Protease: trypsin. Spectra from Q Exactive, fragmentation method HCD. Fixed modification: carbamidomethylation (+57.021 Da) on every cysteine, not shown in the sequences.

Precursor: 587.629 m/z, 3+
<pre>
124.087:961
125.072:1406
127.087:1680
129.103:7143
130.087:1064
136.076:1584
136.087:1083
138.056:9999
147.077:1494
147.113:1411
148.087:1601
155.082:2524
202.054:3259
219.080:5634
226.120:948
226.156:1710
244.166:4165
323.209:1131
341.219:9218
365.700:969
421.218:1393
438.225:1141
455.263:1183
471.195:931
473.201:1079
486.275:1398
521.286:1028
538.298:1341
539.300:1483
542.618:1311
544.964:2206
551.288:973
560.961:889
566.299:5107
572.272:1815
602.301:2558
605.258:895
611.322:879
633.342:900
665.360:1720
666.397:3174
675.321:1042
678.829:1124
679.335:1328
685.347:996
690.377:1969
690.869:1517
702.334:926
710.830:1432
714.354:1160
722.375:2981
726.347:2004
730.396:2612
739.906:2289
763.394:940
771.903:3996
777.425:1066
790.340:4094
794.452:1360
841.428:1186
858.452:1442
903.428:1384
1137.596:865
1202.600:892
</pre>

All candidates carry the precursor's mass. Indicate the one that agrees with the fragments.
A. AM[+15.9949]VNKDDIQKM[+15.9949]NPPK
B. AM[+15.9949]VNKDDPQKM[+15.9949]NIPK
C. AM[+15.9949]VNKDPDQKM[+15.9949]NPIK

A.

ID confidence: secure, 99%
What each peak is: 341.219 = y3; 129.103 = y1-H2O; 219.080 = b2; 566.299 = p-CH4SO 3+; 244.166 = y2; 790.340 = b7; 771.903 = y13 2+; 666.397 = y6-CH4SO; 722.375 = y12 2+; 730.396 = y6; 602.301 = y5; 155.082 = b2-CH4SO; 739.906 = y13-CH4SO 2+; 726.347 = b7-CH4SO; 226.156 = y2-H2O; 858.452 = y7; 710.830 = b12 2+; 147.113 = y1; 486.275 = y8 2+; 421.218 = y7-NH3 2+; 903.428 = b8; 794.452 = y7-CH4SO; 538.298 = y5-CH4SO; 841.428 = y7-NH3; 455.263 = y4; 323.209 = y3-H2O; 473.201 = NKDD internal; 130.087 = y1-NH3; 675.321 = b6; 365.700 = y6 2+; 763.394 = y13-NH3 2+; 1137.596 = y10-CH4SO